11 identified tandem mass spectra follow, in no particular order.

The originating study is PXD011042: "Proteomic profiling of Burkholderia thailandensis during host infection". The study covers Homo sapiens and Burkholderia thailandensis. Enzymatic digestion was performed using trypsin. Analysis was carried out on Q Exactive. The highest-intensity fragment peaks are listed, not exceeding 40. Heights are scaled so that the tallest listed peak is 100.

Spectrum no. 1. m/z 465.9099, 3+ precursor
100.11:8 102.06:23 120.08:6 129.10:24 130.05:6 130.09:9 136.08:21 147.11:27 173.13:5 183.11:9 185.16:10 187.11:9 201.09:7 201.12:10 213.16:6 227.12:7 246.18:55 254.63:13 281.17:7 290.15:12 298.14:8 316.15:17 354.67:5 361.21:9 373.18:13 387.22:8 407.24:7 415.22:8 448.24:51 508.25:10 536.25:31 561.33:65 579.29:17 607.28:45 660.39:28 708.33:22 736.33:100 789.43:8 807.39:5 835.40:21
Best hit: SREYAEVLSDVK, probability 0.99
Formula: C60H98N16O22
Ions assigned:
102.06 imm. E
129.10 y1-H2O
130.09 y1-NH3
136.08 imm. Y
147.11 y1
173.13 internal-LS-CO
183.11 internal-LS-H2O
185.16 internal-VL-CO
201.09 internal-AE
201.12 internal-LS
213.16 internal-VL
227.12 b2-NH3
246.18 y2
281.17 y5^2
298.14 internal-LSD-H2O
316.15 internal-LSD
361.21 y3
373.18 b3
415.22 internal-VLSD
448.24 y4
508.25 a4
536.25 b4
561.33 y5
579.29 a5
607.28 b5
660.39 y6
708.33 a6
736.33 b6
789.43 y7
835.40 b7

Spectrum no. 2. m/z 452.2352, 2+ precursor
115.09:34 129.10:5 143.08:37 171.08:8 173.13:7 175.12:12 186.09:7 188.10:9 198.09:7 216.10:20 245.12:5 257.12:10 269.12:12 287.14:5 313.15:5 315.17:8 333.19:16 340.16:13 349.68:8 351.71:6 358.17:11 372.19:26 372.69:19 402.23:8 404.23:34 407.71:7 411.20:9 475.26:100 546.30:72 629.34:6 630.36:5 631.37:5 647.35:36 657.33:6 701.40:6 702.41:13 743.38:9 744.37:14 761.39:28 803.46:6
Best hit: AANTAAAASR, probability 0.99
Formula: C35H62N14O14
Ions assigned:
115.09 a2
143.08 b2
175.12 y1
186.09 internal-AN
188.10 internal-NT-CO
198.09 internal-NT-H2O
216.10 internal-NT
245.12 y2-NH3
257.12 b3
269.12 internal-ANT-H2O
287.14 internal-ANT
333.19 y3
340.16 b4-H2O
358.17 b4
372.19 y8-H2O^2
404.23 y4
407.71 y9-H2O^2
411.20 b5-H2O
475.26 y5
546.30 y6
629.34 y7-H2O
647.35 y7
743.38 y8-H2O
744.37 y8-NH3
761.39 y8

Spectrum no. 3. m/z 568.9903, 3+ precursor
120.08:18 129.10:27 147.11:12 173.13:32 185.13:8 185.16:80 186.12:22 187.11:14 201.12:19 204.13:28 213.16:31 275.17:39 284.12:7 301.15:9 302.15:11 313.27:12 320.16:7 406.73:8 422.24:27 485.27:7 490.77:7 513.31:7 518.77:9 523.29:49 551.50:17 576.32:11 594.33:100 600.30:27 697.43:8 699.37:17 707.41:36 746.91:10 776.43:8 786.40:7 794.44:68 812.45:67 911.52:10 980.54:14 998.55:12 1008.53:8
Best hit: LVGKDLADVSLATFAGK, probability 0.99
Formula: C77H129N19O24
Ions assigned:
120.08 imm. F
129.10 y1-H2O
147.11 y1
173.13 internal-SL-CO
185.13 internal-LA
185.16 a2
186.12 y2-H2O
187.11 y2-NH3
201.12 internal-SL
204.13 y2
213.16 b2
275.17 y3
301.15 internal-GKD
302.15 internal-ATF-H2O
320.16 internal-ATF
406.73 b8^2
422.24 y4
490.77 b10-H2O^2
513.31 b5
523.29 y5
576.32 y6-H2O
594.33 y6
697.43 b7
707.41 y7
746.91 y15^2
776.43 y8-H2O
794.44 y8
812.45 b8
911.52 b9
980.54 b10-H2O
998.55 b10
1008.53 y10

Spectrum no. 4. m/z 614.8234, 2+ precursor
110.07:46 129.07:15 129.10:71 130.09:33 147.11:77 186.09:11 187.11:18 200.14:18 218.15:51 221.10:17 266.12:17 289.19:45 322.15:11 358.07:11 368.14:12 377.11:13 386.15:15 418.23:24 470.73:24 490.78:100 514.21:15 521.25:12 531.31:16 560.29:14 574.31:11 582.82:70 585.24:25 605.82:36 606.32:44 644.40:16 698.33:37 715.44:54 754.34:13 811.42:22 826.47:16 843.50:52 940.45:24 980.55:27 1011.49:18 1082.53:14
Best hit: M[Oxidation]THQALIEAAK, probability 0.99
Formula: C52H89N15O17S
Ions assigned:
110.07 imm. H
129.10 y1-H2O
130.09 y1-NH3
147.11 y1
200.14 y2-H2O
218.15 y2
221.10 a2
266.12 internal-HQ
289.19 y3
322.15 b3-CH4SO
368.14 b3-H2O
386.15 b3
418.23 y4
470.73 b8^2
490.78 y9^2
514.21 b4
521.25 b5-CH4SO
531.31 y5
582.82 precursor-CH4SO^2
585.24 b5
605.82 precursor-H2O^2
606.32 precursor-NH3^2
644.40 y6
698.33 b6
715.44 y7
811.42 b7
826.47 y8-NH3
843.50 y8
940.45 b8
980.55 y9
1011.49 b9
1082.53 b10

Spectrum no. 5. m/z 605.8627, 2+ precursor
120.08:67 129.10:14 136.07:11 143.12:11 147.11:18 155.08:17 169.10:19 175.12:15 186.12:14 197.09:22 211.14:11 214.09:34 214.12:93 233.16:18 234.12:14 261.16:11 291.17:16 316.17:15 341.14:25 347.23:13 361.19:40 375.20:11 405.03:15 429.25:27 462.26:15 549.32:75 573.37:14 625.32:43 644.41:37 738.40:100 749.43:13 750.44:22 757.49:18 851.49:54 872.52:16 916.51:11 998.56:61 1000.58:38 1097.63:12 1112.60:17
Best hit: IPGADIALTLAR, probability 0.99
Formula: C54H95N15O16
Ions assigned:
175.12 y1
211.14 b2
341.14 internal-PGAD
549.32 y11^2
573.37 y5
644.41 y6
757.49 y7
872.52 y8
1000.58 y10
1097.63 y11

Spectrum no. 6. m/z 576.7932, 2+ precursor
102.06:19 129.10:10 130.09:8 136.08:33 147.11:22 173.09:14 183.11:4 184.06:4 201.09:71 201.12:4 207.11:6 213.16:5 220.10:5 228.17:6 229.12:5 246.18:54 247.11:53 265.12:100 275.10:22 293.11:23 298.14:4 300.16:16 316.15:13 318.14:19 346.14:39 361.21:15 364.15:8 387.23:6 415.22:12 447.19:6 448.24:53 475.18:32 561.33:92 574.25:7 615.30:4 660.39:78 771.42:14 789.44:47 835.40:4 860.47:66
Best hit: EYAEVLSDVK, probability 0.99
Formula: C51H81N11O19
Ions assigned:
102.06 a1
129.10 y1-H2O
130.09 y1-NH3
136.08 imm. Y
147.11 y1
173.09 internal-AE-CO
183.11 internal-LS-H2O
201.09 internal-AE
201.12 internal-LS
213.16 internal-VL
228.17 y2-H2O
229.12 internal-EV
246.18 y2
265.12 a2
275.10 b2-H2O
293.11 b2
298.14 internal-LSD-H2O
300.16 internal-AEV
316.15 internal-LSD
346.14 b3-H2O
361.21 y3
364.15 b3
415.22 internal-VLSD
448.24 y4
475.18 b4-H2O
561.33 y5
574.25 b5-H2O
660.39 y6
771.42 y7-H2O
789.44 y7
860.47 y8

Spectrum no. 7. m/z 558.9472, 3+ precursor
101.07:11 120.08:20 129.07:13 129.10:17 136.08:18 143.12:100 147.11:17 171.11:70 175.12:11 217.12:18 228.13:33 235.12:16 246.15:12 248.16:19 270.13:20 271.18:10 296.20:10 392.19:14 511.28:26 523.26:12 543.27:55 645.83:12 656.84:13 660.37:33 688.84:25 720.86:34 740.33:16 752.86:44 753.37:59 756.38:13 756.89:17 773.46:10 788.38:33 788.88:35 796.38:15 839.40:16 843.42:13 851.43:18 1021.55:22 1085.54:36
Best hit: VAGASGFPHAQSM[Oxidation]GLTK, probability 0.99
Formula: C72H115N21O23S
Ions assigned:
101.07 imm. Q
120.08 imm. F
129.07 internal-AG
129.10 y1-H2O
143.12 a2
147.11 y1
171.11 b2
228.13 b3
235.12 internal-PH
248.16 y2
511.28 y10-CH4SO^2
543.27 y10^2
656.84 y13-CH4SO^2
688.84 y13^2
720.86 y15-CH4SO^2
752.86 y15^2
753.37 y15^2 isotope
756.38 y16-CH4SO^2
756.89 y16-CH4SO^2 isotope
788.38 y16^2
788.88 y16^2 isotope
851.43 y8
1021.55 y10-CH4SO
1085.54 y10

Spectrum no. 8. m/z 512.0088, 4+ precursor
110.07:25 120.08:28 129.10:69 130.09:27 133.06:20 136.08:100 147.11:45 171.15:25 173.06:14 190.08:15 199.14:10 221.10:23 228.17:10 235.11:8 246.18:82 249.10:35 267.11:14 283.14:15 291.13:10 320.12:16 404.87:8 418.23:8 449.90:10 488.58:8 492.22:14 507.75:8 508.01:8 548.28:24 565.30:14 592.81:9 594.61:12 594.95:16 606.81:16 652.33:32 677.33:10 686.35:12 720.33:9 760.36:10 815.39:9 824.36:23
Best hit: EHKDLDKLNHYSFGDVK, probability 0.90
Formula: C91H137N25O29
Ions assigned:
110.07 imm. H
120.08 imm. F
129.10 y1-H2O
130.09 y1-NH3
136.08 imm. Y
147.11 y1
173.06 internal-GD
228.17 y2-H2O
235.11 internal-SF
246.18 y2
249.10 b2-H2O
267.11 b2
320.12 internal-FGD
418.23 y4
492.22 b4-H2O
507.75 precursor-NH3^4
508.01 precursor-NH3^4 isotope
565.30 y5
606.81 b10-H2O^2
652.33 y6
720.33 b6-H2O
815.39 y7

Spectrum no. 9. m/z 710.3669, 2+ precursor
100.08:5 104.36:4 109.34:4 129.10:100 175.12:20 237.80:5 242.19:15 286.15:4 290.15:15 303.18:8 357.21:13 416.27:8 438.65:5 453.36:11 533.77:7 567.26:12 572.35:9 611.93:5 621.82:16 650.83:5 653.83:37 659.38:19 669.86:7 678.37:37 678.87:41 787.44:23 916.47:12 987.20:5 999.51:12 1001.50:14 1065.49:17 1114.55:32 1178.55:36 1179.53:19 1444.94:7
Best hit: IKDM[Oxidation]EQSGVIQR, probability 0.99
Formula: C58H102N18O21S
Ions assigned:
175.12 y1
242.19 b2
286.15 y2-NH3
303.18 y2
357.21 b3
416.27 y3
572.35 y5
621.82 y11-CH4SO^2
653.83 y11^2
659.38 y6
678.37 precursor-CH4SO^2
678.87 precursor-CH4SO^2 isotope
787.44 y7
1114.55 y10-CH4SO
1178.55 y10

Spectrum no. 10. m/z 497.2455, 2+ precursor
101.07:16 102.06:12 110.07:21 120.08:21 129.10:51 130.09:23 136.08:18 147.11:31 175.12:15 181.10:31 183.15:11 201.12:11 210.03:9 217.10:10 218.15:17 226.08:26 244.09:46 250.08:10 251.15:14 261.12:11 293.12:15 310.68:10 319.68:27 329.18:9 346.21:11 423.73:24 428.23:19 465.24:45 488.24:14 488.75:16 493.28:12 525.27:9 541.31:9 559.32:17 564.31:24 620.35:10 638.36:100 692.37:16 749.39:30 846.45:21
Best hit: M[Oxidation]PGGAAFQAK, probability 0.99
Formula: C43H68N12O13S
Ions assigned:
101.07 imm. Q
120.08 imm. F
129.10 y1-H2O
130.09 y1-NH3
147.11 y1
181.10 b2-CH4SO
201.12 y2-NH3
217.10 a2
218.15 y2
329.18 y3-NH3
346.21 y3
423.73 y9^2
465.24 precursor-CH4SO^2
488.24 precursor-H2O^2
493.28 y4
564.31 y5
692.37 y7
749.39 y8
846.45 y9

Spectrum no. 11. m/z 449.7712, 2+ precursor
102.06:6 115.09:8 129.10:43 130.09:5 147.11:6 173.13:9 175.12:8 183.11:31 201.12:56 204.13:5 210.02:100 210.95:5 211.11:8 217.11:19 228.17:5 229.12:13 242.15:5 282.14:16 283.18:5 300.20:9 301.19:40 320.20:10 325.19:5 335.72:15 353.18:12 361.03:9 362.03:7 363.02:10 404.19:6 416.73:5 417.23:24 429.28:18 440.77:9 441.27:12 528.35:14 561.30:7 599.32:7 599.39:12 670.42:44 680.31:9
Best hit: EVAAVKPGK, probability 0.99
Formula: C40H71N11O12
Ions assigned:
102.06 a1
129.10 y1-H2O
130.09 y1-NH3
147.11 y1
201.12 a2
204.13 y2
211.11 b2-H2O
228.17 internal-VK
229.12 b2
242.15 internal-VAA
282.14 b3-H2O
283.18 y3-H2O
300.20 y6^2
301.19 y3
335.72 y7^2
353.18 b4-H2O
429.28 y4
440.77 precursor-H2O^2
528.35 y5
599.39 y6
670.42 y7